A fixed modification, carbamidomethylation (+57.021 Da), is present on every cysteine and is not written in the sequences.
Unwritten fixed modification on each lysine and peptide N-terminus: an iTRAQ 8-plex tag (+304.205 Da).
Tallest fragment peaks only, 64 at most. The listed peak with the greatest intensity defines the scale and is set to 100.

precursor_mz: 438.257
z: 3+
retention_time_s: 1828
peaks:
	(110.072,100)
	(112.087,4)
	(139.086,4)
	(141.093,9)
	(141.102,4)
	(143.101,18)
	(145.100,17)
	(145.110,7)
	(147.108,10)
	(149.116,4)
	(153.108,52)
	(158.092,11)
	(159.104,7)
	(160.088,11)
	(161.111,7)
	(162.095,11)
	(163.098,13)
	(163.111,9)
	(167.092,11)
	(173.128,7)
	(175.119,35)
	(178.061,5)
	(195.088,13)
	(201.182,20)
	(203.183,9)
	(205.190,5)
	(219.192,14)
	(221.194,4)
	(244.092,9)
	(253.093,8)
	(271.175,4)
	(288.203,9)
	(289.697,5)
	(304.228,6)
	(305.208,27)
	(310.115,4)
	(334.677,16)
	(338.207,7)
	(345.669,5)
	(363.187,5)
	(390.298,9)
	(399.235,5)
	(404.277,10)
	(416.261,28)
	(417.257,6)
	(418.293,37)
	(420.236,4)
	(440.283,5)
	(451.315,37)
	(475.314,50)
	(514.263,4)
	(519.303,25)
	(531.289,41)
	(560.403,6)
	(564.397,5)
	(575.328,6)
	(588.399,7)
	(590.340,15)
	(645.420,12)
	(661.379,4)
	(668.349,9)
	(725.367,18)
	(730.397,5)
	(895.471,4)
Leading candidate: IQVHPTASR, probability 0.85
Modifications: only the fixed ones; Matched intensity: 32%; Backbone bonds with an ion: 4 of 8; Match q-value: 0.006; Species: Homo sapiens
Matched peaks:
ion	m/z
H immonium	110.072
y5	531.289
b1	418.293
y1	175.119
y6^2+	334.677
b3	645.420
y1-17	158.092
y6	668.349
a1	390.298
y5-17	514.263
y8	895.471
R-17 immonium	112.087

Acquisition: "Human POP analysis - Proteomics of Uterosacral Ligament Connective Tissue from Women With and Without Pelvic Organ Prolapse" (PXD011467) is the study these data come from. The material is from Homo sapiens. Recorded for this sample: material: uterosacral ligament connective tissue. Digestion of the proteins employed trypsin. These spectra were measured on Q Exactive.